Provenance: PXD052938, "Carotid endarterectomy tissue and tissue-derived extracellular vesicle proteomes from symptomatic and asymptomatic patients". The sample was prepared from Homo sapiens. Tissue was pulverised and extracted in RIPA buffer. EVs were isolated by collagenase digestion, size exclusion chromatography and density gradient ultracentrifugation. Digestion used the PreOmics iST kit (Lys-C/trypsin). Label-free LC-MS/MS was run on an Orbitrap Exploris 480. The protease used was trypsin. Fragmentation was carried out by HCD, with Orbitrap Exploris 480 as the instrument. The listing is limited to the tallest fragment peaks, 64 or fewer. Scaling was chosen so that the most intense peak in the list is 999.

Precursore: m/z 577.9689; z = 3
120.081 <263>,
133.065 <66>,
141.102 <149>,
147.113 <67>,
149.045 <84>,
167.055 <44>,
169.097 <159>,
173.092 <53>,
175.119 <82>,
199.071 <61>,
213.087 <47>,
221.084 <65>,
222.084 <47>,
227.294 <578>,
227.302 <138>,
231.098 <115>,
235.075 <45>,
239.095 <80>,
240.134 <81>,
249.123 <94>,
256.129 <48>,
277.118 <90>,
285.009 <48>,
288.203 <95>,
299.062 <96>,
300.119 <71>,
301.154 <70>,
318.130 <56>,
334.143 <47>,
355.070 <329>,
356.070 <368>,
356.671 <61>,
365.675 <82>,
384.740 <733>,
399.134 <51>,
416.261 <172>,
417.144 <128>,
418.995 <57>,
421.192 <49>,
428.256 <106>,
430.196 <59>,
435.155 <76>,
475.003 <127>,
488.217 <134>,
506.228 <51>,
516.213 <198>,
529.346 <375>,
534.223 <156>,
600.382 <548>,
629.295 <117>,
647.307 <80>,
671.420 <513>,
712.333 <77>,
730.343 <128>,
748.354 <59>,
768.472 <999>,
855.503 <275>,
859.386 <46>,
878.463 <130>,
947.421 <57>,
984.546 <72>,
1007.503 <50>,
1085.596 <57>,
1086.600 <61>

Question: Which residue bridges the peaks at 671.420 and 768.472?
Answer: Observed difference: 97.052. Matching residue: proline (P). Residue mass: 97.053.

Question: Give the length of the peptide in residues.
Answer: 16 residues in total.

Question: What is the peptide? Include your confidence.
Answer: EASM[Oxidation]VITESPAALQLR
ID confidence: confident, 99%
Other candidates: none

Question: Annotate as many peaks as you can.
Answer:
y1 175.12
y2 288.20
y3 416.26
y4 529.35
y5 600.38
y6 671.42
y7 768.47
y7^2 384.74
y8 855.50
y8^2 428.26
y9 984.55
y10 1085.60
b4 435.16
b5 534.22
b6 647.31
b7 748.35
b4-18 417.14
b5-18 516.21
b6-18 629.30
b7-18 730.34
b8-18 859.39
a2 173.09
a5 506.23
PA-28 internal 141.10
PA internal 169.10
TE-18 internal 213.09
TE internal 231.10
SM[Oxidation] internal 235.08
PAA internal 240.13
SPA internal 256.13
TES-18 internal 300.12
TES internal 318.13
SM[Oxidation]V internal 334.14
y10 13C 1086.60

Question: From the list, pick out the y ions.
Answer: y1, y2, y3, y4, y5, y6, y7, y8, y9 and y10.

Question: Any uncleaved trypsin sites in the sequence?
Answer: Zero.

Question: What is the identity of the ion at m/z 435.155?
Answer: At m/z 435.155 the ion is b4, which denotes the first 4 residues (EASM), charge 1+.

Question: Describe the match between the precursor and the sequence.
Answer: The calculated m/z equals 577.9697; accordingly, the error equals -1.4 ppm.